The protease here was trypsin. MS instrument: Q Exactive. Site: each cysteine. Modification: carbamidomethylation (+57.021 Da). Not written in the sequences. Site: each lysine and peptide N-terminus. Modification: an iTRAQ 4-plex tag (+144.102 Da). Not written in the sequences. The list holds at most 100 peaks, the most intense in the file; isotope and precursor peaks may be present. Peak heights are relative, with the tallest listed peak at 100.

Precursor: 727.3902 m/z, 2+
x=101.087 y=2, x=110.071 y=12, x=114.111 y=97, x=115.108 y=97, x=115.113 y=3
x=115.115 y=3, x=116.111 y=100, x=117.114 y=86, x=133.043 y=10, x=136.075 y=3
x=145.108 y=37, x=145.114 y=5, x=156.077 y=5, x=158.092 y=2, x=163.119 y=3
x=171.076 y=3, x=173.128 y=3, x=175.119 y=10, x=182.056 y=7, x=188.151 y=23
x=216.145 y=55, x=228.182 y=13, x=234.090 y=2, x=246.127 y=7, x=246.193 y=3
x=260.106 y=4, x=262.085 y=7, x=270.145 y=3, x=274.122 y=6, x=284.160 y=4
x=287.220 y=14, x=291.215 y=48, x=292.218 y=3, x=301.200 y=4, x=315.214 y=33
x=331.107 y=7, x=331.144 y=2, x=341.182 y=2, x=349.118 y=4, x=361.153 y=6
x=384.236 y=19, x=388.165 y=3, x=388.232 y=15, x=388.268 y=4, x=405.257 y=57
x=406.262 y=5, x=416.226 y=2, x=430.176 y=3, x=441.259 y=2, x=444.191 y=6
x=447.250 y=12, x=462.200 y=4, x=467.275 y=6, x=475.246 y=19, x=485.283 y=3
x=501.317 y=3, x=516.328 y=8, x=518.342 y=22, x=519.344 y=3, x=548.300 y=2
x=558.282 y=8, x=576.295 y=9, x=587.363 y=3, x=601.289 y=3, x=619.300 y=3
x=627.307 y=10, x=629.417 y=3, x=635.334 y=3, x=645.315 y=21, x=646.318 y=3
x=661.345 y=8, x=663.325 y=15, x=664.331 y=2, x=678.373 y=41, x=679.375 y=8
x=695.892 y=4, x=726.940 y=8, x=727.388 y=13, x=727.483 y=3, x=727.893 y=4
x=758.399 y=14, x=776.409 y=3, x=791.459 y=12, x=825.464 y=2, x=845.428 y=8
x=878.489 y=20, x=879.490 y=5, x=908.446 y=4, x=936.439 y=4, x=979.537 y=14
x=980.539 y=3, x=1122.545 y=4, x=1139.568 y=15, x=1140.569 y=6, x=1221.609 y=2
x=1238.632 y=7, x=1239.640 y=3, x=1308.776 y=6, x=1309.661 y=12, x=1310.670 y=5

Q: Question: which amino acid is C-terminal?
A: K = lysine.

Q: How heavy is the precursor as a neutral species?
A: M = (m/z − 1.00728) × 2 = 1452.766 Da.

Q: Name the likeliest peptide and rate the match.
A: AVCTSICINK
Posterior probability: 99%
Close rivals: -

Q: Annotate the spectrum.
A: {"291.215": "y(1)", "405.257": "y(2)", "518.342": "y(3)", "678.373": "y(4)", "791.459": "y(5)", "878.489": "y(6)", "979.537": "y(7)", "1139.568": "y(8)", "1238.632": "y(9)", "216.145": "b(1)", "315.214": "b(2)", "475.246": "b(3)", "576.295": "b(4)", "663.325": "b(5)", "776.409": "b(6)", "936.439": "b(7)", "388.232": "y(2)-17", "501.317": "y(3)-17", "661.345": "y(4)-17", "1122.545": "y(8)-17", "1221.609": "y(9)-17", "558.282": "b(4)-18", "645.315": "b(5)-18", "758.399": "b(6)-18", "188.151": "a(1)", "287.220": "a(2)", "447.250": "a(3)", "548.300": "a(4)", "635.334": "a(5)", "908.446": "a(7)", "727.388": "precursor^2", "234.090": "int. CT-28", "246.127": "int. IC-28", "260.106": "int. VC", "262.085": "int. CT", "274.122": "int. IC", "331.107": "int. CTS-18", "349.118": "int. CTS", "361.153": "int. VCT", "388.165": "int. CIN", "462.200": "int. CTSI", "133.043": "imm C(cam)", "145.108": "cleaved tag", "114.111": "reporter", "115.108": "reporter", "115.113": "reporter", "115.115": "reporter", "116.111": "reporter", "117.114": "reporter", "292.218": "y(1)+i", "406.262": "y(2)+i", "519.344": "y(3)+i", "646.318": "b(5)-18+i", "664.331": "b(5)+i", "679.375": "y(4)+i", "727.893": "precursor^2+i", "879.490": "y(6)+i", "980.539": "y(7)+i", "1140.569": "y(8)+i", "1239.640": "y(9)+i"}

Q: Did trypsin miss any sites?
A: No missed cleavages.

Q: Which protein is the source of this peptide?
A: WAP four-disulfide core domain protein 6B (Wfdc6b, F6ULY1), residues 132 to 141.